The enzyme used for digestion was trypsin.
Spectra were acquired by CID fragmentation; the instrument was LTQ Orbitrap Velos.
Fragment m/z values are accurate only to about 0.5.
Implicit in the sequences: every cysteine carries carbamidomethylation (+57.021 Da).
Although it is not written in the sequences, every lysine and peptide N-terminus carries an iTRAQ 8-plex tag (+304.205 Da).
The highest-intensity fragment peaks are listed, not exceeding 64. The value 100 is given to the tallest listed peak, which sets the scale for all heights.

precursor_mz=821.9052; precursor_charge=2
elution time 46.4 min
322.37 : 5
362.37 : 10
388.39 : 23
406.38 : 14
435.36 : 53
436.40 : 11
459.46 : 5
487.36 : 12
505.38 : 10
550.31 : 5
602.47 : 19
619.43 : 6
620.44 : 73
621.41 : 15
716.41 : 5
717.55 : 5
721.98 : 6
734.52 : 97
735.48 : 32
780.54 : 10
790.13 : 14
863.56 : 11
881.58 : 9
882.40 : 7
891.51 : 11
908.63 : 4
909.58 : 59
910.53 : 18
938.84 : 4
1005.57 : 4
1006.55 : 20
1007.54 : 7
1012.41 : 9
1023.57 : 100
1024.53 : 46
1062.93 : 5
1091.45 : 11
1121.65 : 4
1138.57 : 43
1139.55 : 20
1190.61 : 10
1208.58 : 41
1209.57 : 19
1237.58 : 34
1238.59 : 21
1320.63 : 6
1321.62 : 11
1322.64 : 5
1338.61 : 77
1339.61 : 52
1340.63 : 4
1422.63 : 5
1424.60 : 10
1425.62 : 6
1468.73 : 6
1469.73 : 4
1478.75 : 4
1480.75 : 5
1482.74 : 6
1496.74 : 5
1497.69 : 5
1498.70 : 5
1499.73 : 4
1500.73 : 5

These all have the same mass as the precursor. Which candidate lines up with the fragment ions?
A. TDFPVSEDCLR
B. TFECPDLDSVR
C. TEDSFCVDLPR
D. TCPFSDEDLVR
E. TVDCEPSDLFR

The answer is E.

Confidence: secure
Fragment assignments:
322.37: y2
406.38: b1
435.36: y3
436.40: y3+i
487.36: b2-18
505.38: b2
550.31: y4
602.47: b3-18
620.44: b3
621.41: b3+i
716.41: y6-18
717.55: y6-17
734.52: y6
735.48: y6+i
780.54: b4
863.56: y7
891.51: b5-18
909.58: b5
910.53: b5+i
1005.57: y8-18
1006.55: b6
1007.54: b6+i
1023.57: y8
1024.53: y8+i
1121.65: y9-17
1138.57: y9
1139.55: y9+i
1190.61: b8-18
1208.58: b8
1209.57: b8+i
1237.58: y10
1238.59: y10+i
1321.62: b9
1322.64: b9+i
1468.73: b10
1469.73: b10+i